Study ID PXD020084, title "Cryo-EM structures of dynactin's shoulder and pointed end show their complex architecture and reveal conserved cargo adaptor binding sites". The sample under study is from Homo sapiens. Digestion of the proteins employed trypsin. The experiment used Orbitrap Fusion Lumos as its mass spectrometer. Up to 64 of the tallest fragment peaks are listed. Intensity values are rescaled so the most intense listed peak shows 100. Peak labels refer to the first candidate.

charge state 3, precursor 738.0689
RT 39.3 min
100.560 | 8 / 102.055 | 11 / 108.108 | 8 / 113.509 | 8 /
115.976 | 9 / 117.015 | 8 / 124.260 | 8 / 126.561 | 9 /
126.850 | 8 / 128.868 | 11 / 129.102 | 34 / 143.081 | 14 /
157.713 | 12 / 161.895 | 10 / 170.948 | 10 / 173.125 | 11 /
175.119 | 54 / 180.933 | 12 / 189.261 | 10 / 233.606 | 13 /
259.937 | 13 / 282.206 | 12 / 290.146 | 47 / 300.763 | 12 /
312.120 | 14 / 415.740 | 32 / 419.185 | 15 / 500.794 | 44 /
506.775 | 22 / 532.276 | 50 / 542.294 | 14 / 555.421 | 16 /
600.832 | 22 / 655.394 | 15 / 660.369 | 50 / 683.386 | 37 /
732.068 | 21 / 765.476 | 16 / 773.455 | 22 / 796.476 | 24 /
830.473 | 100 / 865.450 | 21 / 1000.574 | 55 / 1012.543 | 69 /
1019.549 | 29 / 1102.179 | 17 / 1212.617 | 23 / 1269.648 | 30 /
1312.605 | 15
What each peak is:
| m/z | ion |
|---|---|
| 175.119 | y1 |
| 290.146 | y2 |
| 419.185 | y3 |
| 532.276 | y4 |
| 660.369 | y5 |
| 773.455 | y6 |
| 830.473 | y7 |
| 415.740 | y7^2 |
| 1000.574 | y9 |
| 500.794 | y9^2 |
| 600.832 | y11^2 |
| 865.450 | y16^2 |
| 143.081 | b2 |
| 683.386 | b7 |
| 796.476 | b8 |
| 1012.543 | b10 |
| 506.775 | b10^2 |
| 542.294 | b11^2 |
| 1212.617 | b12 |
| 1269.648 | b13 |
| 1019.549 | b20^2 |
| 732.068 | precursor-H2O^3 |
| 102.055 | imm E |
Rank 1: AAALRAEITDAEGLGLKLEDR, confident, 99%
Mods: none
Monoisotopic mass: 2211.1859 Da
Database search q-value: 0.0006
Protein's organism: Homo sapiens